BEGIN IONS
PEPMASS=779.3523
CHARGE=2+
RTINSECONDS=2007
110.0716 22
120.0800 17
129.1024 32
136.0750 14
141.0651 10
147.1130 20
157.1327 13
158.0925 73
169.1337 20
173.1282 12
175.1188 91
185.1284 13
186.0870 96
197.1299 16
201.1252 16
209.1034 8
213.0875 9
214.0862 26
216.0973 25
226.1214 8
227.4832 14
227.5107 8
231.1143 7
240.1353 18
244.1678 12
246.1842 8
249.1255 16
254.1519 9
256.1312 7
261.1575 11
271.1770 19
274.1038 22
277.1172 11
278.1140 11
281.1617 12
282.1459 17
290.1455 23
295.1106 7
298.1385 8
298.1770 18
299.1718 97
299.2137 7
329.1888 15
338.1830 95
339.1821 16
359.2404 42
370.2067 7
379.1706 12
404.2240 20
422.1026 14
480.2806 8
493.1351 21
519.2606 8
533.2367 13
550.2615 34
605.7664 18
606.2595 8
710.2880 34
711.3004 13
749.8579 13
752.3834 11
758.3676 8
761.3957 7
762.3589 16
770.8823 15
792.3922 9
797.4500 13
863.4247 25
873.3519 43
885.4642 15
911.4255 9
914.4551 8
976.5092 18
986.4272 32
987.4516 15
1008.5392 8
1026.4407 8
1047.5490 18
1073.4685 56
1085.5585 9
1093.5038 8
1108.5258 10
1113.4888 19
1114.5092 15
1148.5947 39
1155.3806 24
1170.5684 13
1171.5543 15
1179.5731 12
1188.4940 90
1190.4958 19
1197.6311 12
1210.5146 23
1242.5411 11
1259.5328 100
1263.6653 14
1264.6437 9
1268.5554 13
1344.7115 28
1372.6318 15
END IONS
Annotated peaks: 1259.53 [y10], 299.17 [b3], 186.09 [b2], 338.18 [y2], 175.12 [y1], 1188.49 [y9], 158.09 [a2], 1073.47 [y8], 873.35 [y6], 550.26 [y4], 710.29 [y5], 986.43 [y7], 274.10 [internal-AN[+0.9840]S], 271.18 [a3], 282.15 [b3-NH3], 1372.63 [y11], 136.08 [imm(Y)], 533.24 [y4-NH3], 185.13 [internal-AL], 157.13 [internal-AL-CO], 281.16 [b3-H2O], 213.09 [internal-PD], 370.21 [b4]
Top candidate: NALAN[+0.9840]SLYC[+57.0215]PDYR
Conf.: confident, 99%
Modified residues: deamidation on N5 and carbamidomethylation on C9
Intensity explained: 47%
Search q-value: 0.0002
Neutral mass: 1556.690 Da
Order taken from the database: N1-A2, P10-D11

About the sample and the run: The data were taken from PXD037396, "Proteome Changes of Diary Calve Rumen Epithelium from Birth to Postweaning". Taxon: Bos taurus. The sample: strain: Holstein; material: rumen epithelium. The protease used was trypsin. The measurements used Q Exactive HF as the mass spectrometer and HCD for fragmentation.